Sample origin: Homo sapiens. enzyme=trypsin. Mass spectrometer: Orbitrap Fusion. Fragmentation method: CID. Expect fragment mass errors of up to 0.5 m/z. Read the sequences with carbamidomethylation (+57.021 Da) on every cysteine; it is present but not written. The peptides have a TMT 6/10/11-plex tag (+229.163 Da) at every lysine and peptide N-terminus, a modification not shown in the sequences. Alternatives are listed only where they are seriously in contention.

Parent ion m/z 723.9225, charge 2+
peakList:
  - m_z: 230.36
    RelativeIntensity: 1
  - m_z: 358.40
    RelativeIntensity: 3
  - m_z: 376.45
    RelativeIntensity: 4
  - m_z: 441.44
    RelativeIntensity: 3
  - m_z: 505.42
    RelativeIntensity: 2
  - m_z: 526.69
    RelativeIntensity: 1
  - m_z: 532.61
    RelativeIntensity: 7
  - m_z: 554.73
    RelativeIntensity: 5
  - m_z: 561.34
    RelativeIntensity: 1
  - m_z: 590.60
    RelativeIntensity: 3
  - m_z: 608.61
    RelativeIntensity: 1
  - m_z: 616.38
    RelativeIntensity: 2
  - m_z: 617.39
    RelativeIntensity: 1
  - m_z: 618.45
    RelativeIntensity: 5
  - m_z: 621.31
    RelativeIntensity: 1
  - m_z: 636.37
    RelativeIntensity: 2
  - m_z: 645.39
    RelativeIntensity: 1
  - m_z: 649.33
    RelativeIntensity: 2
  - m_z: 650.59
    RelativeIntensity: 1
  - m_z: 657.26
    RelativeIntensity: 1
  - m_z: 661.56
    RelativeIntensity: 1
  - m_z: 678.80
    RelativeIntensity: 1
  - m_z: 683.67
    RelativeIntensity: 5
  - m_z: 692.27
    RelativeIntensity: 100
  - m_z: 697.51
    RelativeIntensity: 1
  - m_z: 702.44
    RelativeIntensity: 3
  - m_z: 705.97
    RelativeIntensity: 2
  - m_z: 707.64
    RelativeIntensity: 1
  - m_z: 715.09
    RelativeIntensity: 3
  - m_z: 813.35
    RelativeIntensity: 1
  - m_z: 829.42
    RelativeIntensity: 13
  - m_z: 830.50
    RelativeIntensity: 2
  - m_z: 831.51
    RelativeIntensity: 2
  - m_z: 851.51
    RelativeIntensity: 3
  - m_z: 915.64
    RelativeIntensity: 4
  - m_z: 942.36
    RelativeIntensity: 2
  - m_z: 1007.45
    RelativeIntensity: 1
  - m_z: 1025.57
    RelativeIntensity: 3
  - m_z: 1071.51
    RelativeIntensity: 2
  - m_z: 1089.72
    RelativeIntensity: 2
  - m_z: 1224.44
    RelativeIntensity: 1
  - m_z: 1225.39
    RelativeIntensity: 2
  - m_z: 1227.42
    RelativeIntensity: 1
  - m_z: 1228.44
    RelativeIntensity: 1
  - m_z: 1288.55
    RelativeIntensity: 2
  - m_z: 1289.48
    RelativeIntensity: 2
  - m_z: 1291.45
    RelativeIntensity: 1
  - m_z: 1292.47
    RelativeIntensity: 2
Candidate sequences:
- QM(ox)LPAEGVK | 0.99
Mods: oxidation on M2
Chemical formula: C58[13C]8H113N13[15N]2O18S
Calculated mass: 1445.8318 Da
Precursor error: -0.9 ppm
Intensity explained: 20%
Bonds covered: 5 of 8
Source protein: NBAS subunit of NRZ tethering complex (NBAS, A2RRP1)
Protein's organism: Homo sapiens
Neutral mass: 1445.830 Da
Labelled peaks:
376.45 → y(1)
505.42 → b(2)
532.61 → y(3)
590.60 → a(3)
618.45 → b(3)
715.09 → parent-H2O^2+
829.42 → y(6)
830.50 → y(6) M+1
915.64 → b(6)
1089.72 → y(8)